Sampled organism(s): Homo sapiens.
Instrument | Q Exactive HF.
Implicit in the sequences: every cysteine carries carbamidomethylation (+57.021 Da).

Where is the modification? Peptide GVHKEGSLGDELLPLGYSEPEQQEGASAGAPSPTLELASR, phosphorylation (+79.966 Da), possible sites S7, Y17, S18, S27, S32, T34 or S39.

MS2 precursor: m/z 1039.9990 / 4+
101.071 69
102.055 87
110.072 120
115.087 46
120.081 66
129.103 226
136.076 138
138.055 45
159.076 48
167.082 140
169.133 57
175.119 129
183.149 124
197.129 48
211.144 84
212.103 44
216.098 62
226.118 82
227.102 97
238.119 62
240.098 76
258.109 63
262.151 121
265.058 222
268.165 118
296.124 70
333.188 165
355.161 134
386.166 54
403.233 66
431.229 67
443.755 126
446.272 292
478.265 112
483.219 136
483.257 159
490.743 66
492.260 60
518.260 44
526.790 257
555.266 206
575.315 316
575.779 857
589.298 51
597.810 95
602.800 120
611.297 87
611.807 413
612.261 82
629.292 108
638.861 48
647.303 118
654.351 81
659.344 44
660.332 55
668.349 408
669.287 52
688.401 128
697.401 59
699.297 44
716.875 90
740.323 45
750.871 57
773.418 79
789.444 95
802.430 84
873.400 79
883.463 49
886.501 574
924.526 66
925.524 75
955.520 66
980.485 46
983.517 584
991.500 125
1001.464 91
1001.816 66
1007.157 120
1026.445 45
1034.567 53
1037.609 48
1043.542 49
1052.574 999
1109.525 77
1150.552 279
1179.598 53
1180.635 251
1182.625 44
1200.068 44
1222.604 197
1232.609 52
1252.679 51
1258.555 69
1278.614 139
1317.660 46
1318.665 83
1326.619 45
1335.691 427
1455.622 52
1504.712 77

The modification is on S32: GVHKEGSLGDELLPLGYSEPEQQEGASAGAPS(ph)PTLELASR. What is seen for y8 2+ at 443.755, y7 at 789.444 and y8 at 886.501 fits S32 and does not fit T34. Looking at y10 2+ at 575.779, y10 at 1150.552 and y12 at 1278.614, the match is with S32, not with S27. y4 at 446.272, y5 at 575.315 and y8 at 886.501 will fit S32 but will not fit S39.

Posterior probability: 99%
Peaks accounted for: 175.119: y1; 262.151: y2; 333.188: y3; 446.272: y4; 575.315: y5; 688.401: y6; 789.444: y7; 886.501: y8; 443.755: y8 2+; 1150.552: y10; 575.779: y10 2+; 611.297: y11 2+; 1278.614: y12; 980.485: b10; 490.743: b10 2+; 1109.525: b11; 555.266: b11 2+; 1222.604: b12; 611.807: b12 2+; 1335.691: b13; 668.349: b13 2+; 716.875: b14 2+; 773.418: b15 2+; 883.463: b17 2+; 991.500: b19 2+; 1232.609: b23 2+; 955.520: y9-H3PO4; 1052.574: y10-H3PO4; 526.790: y10-H3PO4 2+; 1180.635: y12-H3PO4; 602.800: b12-H2O 2+; 1318.665: b13-NH3; 659.344: b13-H2O 2+; 129.103: a2; 159.076: internal AS; 183.149: internal LP-CO; 211.144: internal LP; 216.098: internal GAS; 226.118: internal GAP; 227.102: internal EP; 240.098: internal EQ-H2O; 258.109: internal EQ; 265.058: internal PS(ph); 268.165: internal PLG; 355.161: internal PEQ; 386.166: internal EQQ; 431.229: internal PLGY; 483.219: internal PEQQ; 518.260: internal PLGYS; 612.261: internal PEQQE; 647.303: internal PLGYSE; 669.287: internal PEQQEG; 101.071: imm(Q); 102.055: imm(E); 110.072: imm(H); 136.076: imm(Y)